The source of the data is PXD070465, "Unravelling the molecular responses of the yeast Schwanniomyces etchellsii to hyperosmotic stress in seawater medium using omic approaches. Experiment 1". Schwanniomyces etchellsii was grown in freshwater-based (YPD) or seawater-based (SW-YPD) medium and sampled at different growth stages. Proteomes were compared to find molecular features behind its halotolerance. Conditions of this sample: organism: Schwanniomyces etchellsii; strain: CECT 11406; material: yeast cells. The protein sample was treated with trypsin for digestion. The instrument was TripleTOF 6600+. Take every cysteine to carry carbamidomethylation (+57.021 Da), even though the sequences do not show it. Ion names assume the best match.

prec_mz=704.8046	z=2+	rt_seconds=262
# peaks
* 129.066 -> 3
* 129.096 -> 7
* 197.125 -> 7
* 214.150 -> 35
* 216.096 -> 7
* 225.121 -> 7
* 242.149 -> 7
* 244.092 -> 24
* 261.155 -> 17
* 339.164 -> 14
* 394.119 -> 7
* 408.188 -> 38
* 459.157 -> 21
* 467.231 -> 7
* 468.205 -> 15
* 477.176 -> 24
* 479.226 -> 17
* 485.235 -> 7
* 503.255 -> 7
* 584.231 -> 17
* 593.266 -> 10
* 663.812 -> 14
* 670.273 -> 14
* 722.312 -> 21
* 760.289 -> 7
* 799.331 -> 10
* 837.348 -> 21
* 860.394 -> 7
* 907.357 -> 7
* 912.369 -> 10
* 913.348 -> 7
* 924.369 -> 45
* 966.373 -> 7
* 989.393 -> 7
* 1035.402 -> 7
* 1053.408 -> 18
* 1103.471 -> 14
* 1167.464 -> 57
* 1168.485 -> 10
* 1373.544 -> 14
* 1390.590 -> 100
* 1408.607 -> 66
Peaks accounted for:
- y2, 261.155
- y3, 408.188
- y4, 479.226
- y5, 593.266
- y6, 722.312
- y7, 837.348
- y8, 924.369
- y9, 1053.408
- y10, 1167.464
- y10^2+, 584.231
- b2, 242.149
- b4, 485.235
- y9-H2O, 1035.402
- b2-NH3, 225.121
- b3-NH3, 339.164
- b4-H2O, 467.231
- b4-NH3, 468.205
- b6-NH3, 670.273
- b8-H2O, 912.369
- b8-NH3, 913.348
- int NE-CO, 216.096
- int NE, 244.092
Top candidate: QINESDENAM(ox)NK, 0.99
Mods: oxidation on M10
Molecular formula: C54H89N17O25S
Calculated monoisotopic mass: 1407.5936 Da
Bonds covered: 9 of 11
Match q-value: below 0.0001
Precursor neutral mass: 1407.595 Da